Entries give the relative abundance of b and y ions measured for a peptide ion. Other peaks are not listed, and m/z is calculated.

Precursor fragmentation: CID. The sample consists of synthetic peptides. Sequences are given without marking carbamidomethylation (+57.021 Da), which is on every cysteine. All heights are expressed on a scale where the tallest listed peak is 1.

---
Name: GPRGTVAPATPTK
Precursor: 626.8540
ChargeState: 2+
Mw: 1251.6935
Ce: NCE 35
mz_array: [248.160,311.183,320.182,343.198,345.213,368.709,392.732,404.227,446.261,454.751,469.252,503.277,517.298,549.817,553.801,568.320,598.343,614.351,639.357,685.388,736.410,784.456,807.447,885.504,908.495,942.525,1005.548,1098.627,1106.595]
intensity_array: [0.06,0.03,0.01,0.01,0.62,0.02,0.01,0.02,0.11,0.02,0.02,0.02,0.02,0.03,0.03,0.09,0.02,0.29,0.40,0.06,0.03,0.02,0.17,0.01,1.00,0.06,0.01,0.01,0.08]
assignment: ["y2","b3","b7++","y7++","y3","b8++","y8++","b9++","y4","b10++","b5","b11++","y5","y11++","b12++","b6","y12++","y6","b7","y7","b8","y8","b9","y9","b10","y10","b11","y11","b12"]

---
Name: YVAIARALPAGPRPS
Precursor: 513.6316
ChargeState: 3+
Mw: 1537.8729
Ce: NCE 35
mz_array: [203.103,228.632,257.143,263.139,334.176,337.703,341.188,359.204,373.221,397.730,429.763,433.248,447.260,456.257,478.290,518.297,542.319,546.817,584.315,603.359,638.878,668.896,674.398,681.368,688.412,717.422,745.436,794.452,858.520,865.489,1026.609,1083.631]
intensity_array: [0.01,0.01,0.01,0.18,0.04,0.01,0.46,0.01,0.04,0.01,0.26,0.01,0.03,0.09,0.04,0.01,0.06,0.15,0.05,0.08,1.00,0.01,0.02,0.52,0.04,0.01,0.10,0.01,0.18,0.01,0.01,0.01]
assignment: ["y2","y4++","y5++","b2","b3","b6++","y7++","y3","b7++","y8++","b8++","y9++","b4","y4","b9++","b5","b11++","y11++","y6","y12++","y13++","b13++","b6","y7","y14++","b14++","b7","y8","b8","y9","b10","b11"]

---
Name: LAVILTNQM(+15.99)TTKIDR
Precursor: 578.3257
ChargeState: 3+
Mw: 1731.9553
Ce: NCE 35
mz_array: [175.119,185.128,202.119,266.166,284.197,290.146,316.690,367.214,397.281,403.230,440.731,504.761,510.365,531.325,561.782,611.413,612.306,632.373,665.874,668.848,722.416,725.390,725.456,733.420,774.924,810.443,853.514,880.456,1000.550,1008.514,1101.597,1202.645,1330.740]
intensity_array: [0.02,0.10,0.01,0.01,0.18,0.01,0.02,0.03,0.14,0.03,0.05,0.06,0.21,0.05,0.24,0.06,0.78,0.02,0.05,1.00,0.01,0.94,0.94,0.01,0.83,0.13,0.02,0.01,0.01,0.02,0.01,0.01,0.01]
assignment: ["y1","b2","y3++","y4++","b3","y2","y5++","y6++","b4","y3","y7++","y8++","b5","y4","y9++","b6","y10++","y5","b12++","y11++","b13++","y12++","b7","y6","y13++","y14++","b8","y7","b9","y8","b10","b11","b12"]